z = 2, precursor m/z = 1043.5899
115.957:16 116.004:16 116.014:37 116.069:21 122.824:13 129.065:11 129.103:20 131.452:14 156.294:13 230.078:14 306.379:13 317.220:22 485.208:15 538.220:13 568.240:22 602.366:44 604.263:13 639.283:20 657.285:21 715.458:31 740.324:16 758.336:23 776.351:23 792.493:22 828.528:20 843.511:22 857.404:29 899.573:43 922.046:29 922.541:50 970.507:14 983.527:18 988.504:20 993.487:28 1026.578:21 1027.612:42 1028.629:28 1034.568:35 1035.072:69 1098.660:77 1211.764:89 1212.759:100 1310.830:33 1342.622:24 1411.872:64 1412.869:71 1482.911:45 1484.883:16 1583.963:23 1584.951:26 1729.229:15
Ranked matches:
1) AGDGTTTATVLAQAIIREGLK (99%)
Modifications: none | Elemental formula: C89H156N26O31 | Monoisotopic mass: 2085.1430 Da | Share of listed intensity explained: 73% | Bond coverage: 14 of 20 | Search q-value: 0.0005 | Measured neutral mass: 2085.165 Da | Order taken from the database: A1-G2, G4-T6, R17-E18, G19-K21
Ion assignments: y3+ at 317.220, y5+ at 602.366, y6+ at 715.458, y7+ at 828.528, y8+ at 899.573, y9+ at 1027.612, y10+ at 1098.660, y11+ at 1211.764, y12+ at 1310.830, y13+ at 1411.872, y14+ at 1482.911, y15+ at 1583.963, y15++ at 792.493, y18++ at 922.046, b2+ at 129.065, b7+ at 604.263, b9+ at 776.351, b11+ at 988.504, y1-H2O+ at 129.103, b6-H2O+ at 485.208, b8-H2O+ at 657.285, b9-H2O+ at 758.336, b10-H2O+ at 857.404, b11-H2O+ at 970.507, p-H2O++ at 1034.568, p-NH3++ at 1035.072, int. GDG at 230.078, y18++ isotope at 922.541, y11+ isotope at 1212.759, y13+ isotope at 1412.869

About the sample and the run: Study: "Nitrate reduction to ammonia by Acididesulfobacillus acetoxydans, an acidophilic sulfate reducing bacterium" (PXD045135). Biological source: Acididesulfobacillus acetoxydans. Experimental condition: strain: DSM 29876; material: cells; medium: anoxic basal medium with glycerol and yeast extract; time: mid-exponential phase; treatment: nitrate as electron acceptor (20 mM nitrate). Digestion protease: trypsin. MS2 spectra: HCD, acquired on Orbitrap Exploris 480.